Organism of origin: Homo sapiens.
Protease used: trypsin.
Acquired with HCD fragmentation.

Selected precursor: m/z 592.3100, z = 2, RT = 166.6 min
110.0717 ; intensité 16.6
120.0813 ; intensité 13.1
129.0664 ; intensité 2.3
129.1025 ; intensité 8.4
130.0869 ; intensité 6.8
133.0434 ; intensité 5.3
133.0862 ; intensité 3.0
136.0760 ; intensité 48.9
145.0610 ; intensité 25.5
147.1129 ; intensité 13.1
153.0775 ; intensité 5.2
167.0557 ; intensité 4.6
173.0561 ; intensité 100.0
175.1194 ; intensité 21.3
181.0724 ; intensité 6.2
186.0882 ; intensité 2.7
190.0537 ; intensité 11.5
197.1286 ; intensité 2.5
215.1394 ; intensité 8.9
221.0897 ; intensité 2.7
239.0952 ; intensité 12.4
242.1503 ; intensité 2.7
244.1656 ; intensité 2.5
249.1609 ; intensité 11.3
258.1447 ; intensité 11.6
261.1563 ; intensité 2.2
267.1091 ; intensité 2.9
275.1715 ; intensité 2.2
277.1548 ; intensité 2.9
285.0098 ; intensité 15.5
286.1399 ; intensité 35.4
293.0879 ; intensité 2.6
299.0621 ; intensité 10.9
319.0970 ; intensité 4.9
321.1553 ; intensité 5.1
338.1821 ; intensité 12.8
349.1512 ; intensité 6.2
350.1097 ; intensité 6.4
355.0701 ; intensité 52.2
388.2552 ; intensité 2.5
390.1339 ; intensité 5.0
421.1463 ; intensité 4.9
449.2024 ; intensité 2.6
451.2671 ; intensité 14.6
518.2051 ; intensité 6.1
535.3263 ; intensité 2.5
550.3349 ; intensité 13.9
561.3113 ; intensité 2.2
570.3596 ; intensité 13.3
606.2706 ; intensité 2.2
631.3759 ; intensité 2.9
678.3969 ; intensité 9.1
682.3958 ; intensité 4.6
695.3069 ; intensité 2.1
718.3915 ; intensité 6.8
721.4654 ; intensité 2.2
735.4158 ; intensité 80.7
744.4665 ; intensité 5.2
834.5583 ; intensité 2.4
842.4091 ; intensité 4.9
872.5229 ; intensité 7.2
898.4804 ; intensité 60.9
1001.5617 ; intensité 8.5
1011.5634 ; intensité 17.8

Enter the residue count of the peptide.
9 amino acid residues.

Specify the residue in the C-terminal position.
R (arginine).

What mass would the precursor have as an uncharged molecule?
Taking the proton mass 1.00728 off the m/z and then multiplying by 2 gives 1182.605 Da.

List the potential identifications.
[Carbamyl]-ELYGQVLYR (0.99)

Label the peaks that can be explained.
imm. Y at 136.0760, a1 at 145.0610, b1 at 173.0561, y1 at 175.1194, int(GQ) at 186.0882, int(LY-CO) at 249.1609, a2 at 258.1447, int(LY) at 277.1548, b2 at 286.1399, y2-NH3 at 321.1553, y2 at 338.1821, int(YGQ) at 349.1512, b3 at 449.2024, y3 at 451.2671, y4 at 550.3349, y5 at 678.3969, y6-NH3 at 718.3915, y6 at 735.4158, y7 at 898.4804, y8 at 1011.5634

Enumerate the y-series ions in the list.
y1, y2, y3, y4, y5, y6, y7 and y8.

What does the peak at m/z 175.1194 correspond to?
The peak at m/z 175.1194 is the ion y1, which here means the last residue (R), charge 1+.

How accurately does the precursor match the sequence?
The calculated m/z equals 592.3089; accordingly, the error equals +1.8 ppm.